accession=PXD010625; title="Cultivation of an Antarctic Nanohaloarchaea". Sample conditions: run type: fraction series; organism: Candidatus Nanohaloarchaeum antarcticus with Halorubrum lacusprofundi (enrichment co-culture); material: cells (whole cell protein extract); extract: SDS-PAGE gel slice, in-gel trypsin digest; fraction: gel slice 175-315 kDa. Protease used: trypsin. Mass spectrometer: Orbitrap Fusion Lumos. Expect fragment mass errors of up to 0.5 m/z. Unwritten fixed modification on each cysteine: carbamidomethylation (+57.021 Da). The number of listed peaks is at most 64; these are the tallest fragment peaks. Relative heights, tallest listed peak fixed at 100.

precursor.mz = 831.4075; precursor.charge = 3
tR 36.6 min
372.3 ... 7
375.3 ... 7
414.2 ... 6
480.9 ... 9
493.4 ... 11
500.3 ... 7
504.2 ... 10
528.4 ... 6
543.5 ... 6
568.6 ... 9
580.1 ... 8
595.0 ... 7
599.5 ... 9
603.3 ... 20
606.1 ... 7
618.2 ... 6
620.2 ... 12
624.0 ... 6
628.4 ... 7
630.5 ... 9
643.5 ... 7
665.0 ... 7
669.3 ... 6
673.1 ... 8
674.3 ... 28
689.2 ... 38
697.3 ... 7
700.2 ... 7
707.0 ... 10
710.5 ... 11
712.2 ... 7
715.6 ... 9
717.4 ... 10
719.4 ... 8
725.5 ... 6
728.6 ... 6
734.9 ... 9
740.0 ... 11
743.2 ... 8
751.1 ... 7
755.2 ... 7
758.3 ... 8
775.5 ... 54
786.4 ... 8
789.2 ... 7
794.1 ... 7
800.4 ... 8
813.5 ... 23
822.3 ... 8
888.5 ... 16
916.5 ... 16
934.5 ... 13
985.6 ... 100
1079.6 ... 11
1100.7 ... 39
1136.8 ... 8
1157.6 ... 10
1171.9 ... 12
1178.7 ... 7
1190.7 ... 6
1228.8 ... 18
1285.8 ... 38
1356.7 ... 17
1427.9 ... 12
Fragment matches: 375.3 (y3), 493.4 (y9^2), 504.2 (y4), 603.3 (y5), 620.2 (b7), 624.0 (b14-H2O^2), 643.5 (y13^2), 674.3 (y6), 719.4 (b8), 775.5 (y7), 794.1 (b18-H2O^2), 888.5 (y8), 916.5 (b10-H2O), 934.5 (b10), 985.6 (y9), 1100.7 (y10), 1171.9 (y11), 1228.8 (y12), 1285.8 (y13), 1356.7 (y14), 1427.9 (y15)
Peptide: AFSAGADVQSMAAGGADPITAVELSR
Estimated confidence: 99%
Mods: none; Chemical formula: C105H170N30O38S; Monoisotopic mass: 2491.2013 Da; Share of listed intensity explained: 54%; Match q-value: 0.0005; Measured neutral mass: 2491.201 Da; Stretches of unproven order: A1-D7, Q9-S10, L24-R26